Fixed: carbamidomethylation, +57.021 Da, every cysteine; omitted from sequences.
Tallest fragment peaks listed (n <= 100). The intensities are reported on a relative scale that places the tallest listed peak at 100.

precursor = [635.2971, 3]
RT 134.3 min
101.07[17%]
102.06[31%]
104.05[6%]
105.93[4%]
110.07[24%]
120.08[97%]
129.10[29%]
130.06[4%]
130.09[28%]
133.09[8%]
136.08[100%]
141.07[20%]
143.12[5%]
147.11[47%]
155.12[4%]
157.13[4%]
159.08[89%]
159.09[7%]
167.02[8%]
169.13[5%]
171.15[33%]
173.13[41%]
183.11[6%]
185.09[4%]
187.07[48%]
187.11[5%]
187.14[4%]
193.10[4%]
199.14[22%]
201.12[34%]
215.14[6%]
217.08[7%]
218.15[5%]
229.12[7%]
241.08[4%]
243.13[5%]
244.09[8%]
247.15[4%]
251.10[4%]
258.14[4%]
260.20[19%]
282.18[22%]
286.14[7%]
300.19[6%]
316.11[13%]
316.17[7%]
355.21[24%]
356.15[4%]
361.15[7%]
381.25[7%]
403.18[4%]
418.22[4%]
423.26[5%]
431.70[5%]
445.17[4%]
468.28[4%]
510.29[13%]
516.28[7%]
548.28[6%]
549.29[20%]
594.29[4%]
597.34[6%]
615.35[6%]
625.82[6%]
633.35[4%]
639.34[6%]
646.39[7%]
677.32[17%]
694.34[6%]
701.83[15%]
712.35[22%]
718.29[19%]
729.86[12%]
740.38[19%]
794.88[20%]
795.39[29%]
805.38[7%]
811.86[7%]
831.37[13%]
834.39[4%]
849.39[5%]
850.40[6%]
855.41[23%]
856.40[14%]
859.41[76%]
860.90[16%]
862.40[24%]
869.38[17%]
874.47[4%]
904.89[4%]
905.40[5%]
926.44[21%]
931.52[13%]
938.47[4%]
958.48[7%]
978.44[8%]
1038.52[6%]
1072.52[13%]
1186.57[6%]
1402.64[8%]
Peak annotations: y1 +K at 147.11 | y2 +L at 260.20 | y3 +Y at 423.26 | y4 +S at 510.29 | y5 +E at 639.34 | y6 +T at 740.38 | y7 +N(deam) at 855.41 | y8 +A at 926.44 | y13++ at 794.88 | y14++ +E at 859.41 | b2 +DA at 187.07 | b3 +E at 316.11 | b6 +MDR at 718.29 | b7 +I at 831.37 | b8 +F at 978.44 | y1-H2O at 129.10 | y1-NH3 at 130.09 | y14-H2O++ at 850.40 | a2 at 159.08 | internal N(deam)T at 217.08 | internal SY at 251.10 | Imm-E at 102.06 | Imm-M at 104.05 | Imm-F at 120.08 | Imm-Y at 136.08 | y13++ isotope at 795.39
Proposed sequence: DAEMDRIFAN(deam)TESYLK
Est. probability: 99%
Chemical formula: C82H126N20O30S; Precursor mass error: +1.3 ppm; Bond coverage: 12 of 15; Species: Homo sapiens; Observed mass: 1902.869 Da

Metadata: Species sampled: Homo sapiens. The sample: method: Q Exactive, LC-MS/MS. The sample was digested using trypsin. Fragmentation | HCD.